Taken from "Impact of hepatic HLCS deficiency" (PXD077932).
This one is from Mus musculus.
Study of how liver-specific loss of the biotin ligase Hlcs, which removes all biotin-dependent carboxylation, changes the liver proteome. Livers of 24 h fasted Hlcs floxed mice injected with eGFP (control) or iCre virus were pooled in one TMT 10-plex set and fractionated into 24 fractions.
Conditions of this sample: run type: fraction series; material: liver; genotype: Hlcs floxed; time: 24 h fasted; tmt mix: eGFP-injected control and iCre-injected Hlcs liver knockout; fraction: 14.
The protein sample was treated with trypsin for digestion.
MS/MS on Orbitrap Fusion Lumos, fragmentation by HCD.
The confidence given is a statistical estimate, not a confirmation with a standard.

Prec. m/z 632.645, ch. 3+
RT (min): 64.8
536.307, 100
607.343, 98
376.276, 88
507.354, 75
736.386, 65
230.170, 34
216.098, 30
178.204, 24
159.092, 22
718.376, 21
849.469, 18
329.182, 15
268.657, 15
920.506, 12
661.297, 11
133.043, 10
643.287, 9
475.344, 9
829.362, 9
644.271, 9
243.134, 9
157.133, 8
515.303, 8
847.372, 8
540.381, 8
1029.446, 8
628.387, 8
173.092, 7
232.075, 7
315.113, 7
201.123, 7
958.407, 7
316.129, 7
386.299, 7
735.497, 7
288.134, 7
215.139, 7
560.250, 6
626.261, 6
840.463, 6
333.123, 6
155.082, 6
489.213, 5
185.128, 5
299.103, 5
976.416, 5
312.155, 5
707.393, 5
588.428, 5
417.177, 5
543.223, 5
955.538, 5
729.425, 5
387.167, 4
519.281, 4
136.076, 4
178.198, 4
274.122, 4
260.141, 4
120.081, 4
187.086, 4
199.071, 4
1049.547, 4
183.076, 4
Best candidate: TNLC[Carbamidomethyl]ATWEALEAC[Carbamidomethyl]K[TMT6plex] (prob. 99%)
Chemical formula: C78[13C]4H131N20[15N]O26S2
Calculated monoisotopic mass: 1894.9120 Da
Protein match: Aldo-keto reductase family 1 member D1 (Akr1d1, Q8VCX1)
Precursor neutral mass: 1894.913 Da
Residues whose order the peaks leave open: T1-N2
Explained peaks:
133.04 immonium C(cam)
155.08 internal AT-H2O
157.13 internal AL-CO
159.09 immonium W
173.09 internal AT
185.13 internal AL
199.07 b2-NH3
215.14 internal LE-CO
216.10 b2
230.17 intact tag
232.08 internal C[Carbamidomethyl]A
243.13 internal LE
260.14 y2-NH3++
268.66 y2++
274.12 internal LC[Carbamidomethyl]
288.13 internal TW
312.16 b3-NH3
315.11 internal C[Carbamidomethyl]AT-H2O
316.13 internal WE
329.18 b3
333.12 internal C[Carbamidomethyl]AT
376.28 y1
387.17 internal WEA
417.18 internal TWE
489.21 b4
519.28 y2-NH3
536.31 y2
543.22 b5-NH3
560.25 b5
607.34 y3
643.29 b6-H2O
644.27 b6-NH3
661.30 b6
718.38 y4-H2O
736.39 y4
829.36 b7-H2O
847.37 b7
849.47 y5
920.51 y6
958.41 b8-H2O
976.42 b8
1029.45 b9-H2O
1049.55 y7